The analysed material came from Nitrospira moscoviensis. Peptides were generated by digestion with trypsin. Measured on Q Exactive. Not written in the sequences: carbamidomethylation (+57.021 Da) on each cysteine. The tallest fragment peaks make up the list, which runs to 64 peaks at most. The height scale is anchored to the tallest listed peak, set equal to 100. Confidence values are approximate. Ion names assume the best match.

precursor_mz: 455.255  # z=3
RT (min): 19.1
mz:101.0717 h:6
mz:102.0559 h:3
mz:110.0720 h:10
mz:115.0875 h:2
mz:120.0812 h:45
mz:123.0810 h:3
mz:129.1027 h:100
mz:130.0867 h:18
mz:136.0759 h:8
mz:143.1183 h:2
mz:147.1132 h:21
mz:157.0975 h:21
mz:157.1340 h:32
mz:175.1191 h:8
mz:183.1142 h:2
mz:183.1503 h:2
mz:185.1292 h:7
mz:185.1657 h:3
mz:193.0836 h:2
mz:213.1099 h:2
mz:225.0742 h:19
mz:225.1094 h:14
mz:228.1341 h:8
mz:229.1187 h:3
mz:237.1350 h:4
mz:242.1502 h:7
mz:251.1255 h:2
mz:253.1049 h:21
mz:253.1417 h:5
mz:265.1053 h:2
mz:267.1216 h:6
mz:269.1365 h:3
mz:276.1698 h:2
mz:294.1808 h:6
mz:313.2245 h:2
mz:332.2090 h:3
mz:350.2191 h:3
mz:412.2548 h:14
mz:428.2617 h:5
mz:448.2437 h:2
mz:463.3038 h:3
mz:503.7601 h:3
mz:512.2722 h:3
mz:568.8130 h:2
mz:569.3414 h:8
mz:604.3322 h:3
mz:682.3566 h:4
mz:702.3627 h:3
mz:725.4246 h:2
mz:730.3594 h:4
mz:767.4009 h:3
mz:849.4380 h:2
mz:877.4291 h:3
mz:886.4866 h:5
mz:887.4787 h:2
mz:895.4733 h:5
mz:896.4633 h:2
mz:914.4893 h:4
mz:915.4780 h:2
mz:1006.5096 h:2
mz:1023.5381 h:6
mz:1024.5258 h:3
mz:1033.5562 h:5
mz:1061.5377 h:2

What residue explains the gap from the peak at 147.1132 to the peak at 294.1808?
The residue mass of phenylalanine (F) is 147.0684, which matches the gap of 147.0676.

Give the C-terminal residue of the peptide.
Lysine, symbol K.

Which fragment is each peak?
{"imm Q": 101.0717, "imm F": 120.0812, "a2": 129.1027, "y1-NH3": 130.0867, "y1": 147.1132, "b2": 157.0975, "AI-CO internal": 157.1340, "AI internal": 185.1292, "b3": 228.1341, "IQ internal": 242.1502, "y2-H2O": 276.1698, "y2": 294.1808, "VAIQ internal": 412.2548, "y8++": 448.2437, "y9-NH3++": 503.7601, "y9++": 512.2722, "y10++": 568.8130, "y11++": 604.3322, "y6": 682.3566, "y8": 895.4733, "y9-NH3": 1006.5096, "y9": 1023.5381}

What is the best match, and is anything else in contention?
{"GVAIQGRPSGFFK": "99%"}

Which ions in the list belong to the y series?
y1, y2, y6, y8, y9, y10 and y11.